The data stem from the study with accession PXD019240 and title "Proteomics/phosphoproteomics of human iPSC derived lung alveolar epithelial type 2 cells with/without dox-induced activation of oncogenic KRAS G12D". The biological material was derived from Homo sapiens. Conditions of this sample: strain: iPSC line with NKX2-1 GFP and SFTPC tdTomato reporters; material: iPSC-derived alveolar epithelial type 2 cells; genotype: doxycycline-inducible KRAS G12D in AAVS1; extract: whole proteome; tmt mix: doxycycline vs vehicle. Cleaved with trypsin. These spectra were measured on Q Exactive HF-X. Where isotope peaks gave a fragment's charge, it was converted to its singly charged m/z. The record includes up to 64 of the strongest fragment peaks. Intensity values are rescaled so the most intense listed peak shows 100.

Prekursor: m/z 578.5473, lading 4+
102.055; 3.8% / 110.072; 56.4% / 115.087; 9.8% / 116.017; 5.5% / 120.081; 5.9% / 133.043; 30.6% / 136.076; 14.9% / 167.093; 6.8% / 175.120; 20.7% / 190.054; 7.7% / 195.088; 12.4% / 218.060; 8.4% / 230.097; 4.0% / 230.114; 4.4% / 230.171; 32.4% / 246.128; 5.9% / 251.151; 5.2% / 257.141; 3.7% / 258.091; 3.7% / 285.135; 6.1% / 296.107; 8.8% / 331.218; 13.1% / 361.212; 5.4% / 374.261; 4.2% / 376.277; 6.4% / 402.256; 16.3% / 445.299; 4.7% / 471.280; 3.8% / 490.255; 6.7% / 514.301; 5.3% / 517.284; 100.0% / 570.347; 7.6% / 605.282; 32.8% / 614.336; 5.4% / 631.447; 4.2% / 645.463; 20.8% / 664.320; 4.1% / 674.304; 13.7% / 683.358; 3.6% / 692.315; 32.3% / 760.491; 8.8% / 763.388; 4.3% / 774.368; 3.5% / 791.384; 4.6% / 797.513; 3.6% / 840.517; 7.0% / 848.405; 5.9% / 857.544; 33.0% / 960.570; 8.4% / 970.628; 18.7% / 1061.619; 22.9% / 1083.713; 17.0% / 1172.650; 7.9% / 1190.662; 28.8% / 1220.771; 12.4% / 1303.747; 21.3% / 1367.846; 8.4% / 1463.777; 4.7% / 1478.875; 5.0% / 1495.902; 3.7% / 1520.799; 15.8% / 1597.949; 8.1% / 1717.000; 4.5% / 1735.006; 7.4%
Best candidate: (+229.16)-MEDSVGC(+57.02)LETAEEVK(+229.16)R
Assignment confidence: 99%
Molecular formula: C90[13C]8H165N23[15N]2O34S2; Theoretical neutral mass: 2310.1601 Da; Mass error: -0.0 ppm; Share of listed intensity explained: 39%; Bond coverage: 13 of 15; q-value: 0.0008; Source protein: Myosin-9 (MYH9, P35579); Taxon: Homo sapiens; Precursor neutral mass: 2310.160 Da
Ions assigned:
102.055; 3.8% [imm E] / 110.072; 56.4% [none] / 115.087; 9.8% [none] / 116.017; 5.5% [none] / 120.081; 5.9% [none] / 133.043; 30.6% [imm C(cam)] / 136.076; 14.9% [none] / 167.093; 6.8% [none] / 175.120; 20.7% [y1] / 190.054; 7.7% [none] / 195.088; 12.4% [none] / 218.060; 8.4% [none] / 230.097; 4.0% [none] / 230.114; 4.4% [none] / 230.171; 32.4% [whole tag] / 246.128; 5.9% [none] / 251.151; 5.2% [none] / 257.141; 3.7% [none] / 258.091; 3.7% [none] / 285.135; 6.1% [none] / 296.107; 8.8% [none] / 331.218; 13.1% [none] / 361.212; 5.4% [b1] / 374.261; 4.2% [none] / 376.277; 6.4% [none] / 402.256; 16.3% [none] / 445.299; 4.7% [none] / 471.280; 3.8% [none] / 490.255; 6.7% [b2] / 514.301; 5.3% [none] / 517.284; 100.0% [none] / 570.347; 7.6% [none] / 605.282; 32.8% [b3] / 614.336; 5.4% [none] / 631.447; 4.2% [y3] / 645.463; 20.8% [none] / 664.320; 4.1% [a4] / 674.304; 13.7% [b4-H2O] / 683.358; 3.6% [none] / 692.315; 32.3% [b4] / 760.491; 8.8% [y4] / 763.388; 4.3% [a5] / 774.368; 3.5% [none] / 791.384; 4.6% [b5] / 797.513; 3.6% [none] / 840.517; 7.0% [none] / 848.405; 5.9% [b6] / 857.544; 33.0% [none] / 960.570; 8.4% [y6] / 970.628; 18.7% [none] / 1061.619; 22.9% [y7] / 1083.713; 17.0% [none] / 1172.650; 7.9% [y8-H2O] / 1190.662; 28.8% [y8] / 1220.771; 12.4% [none] / 1303.747; 21.3% [y9] / 1367.846; 8.4% [none] / 1463.777; 4.7% [y10] / 1478.875; 5.0% [none] / 1495.902; 3.7% [none] / 1520.799; 15.8% [y11] / 1597.949; 8.1% [none] / 1717.000; 4.5% [none] / 1735.006; 7.4% [none]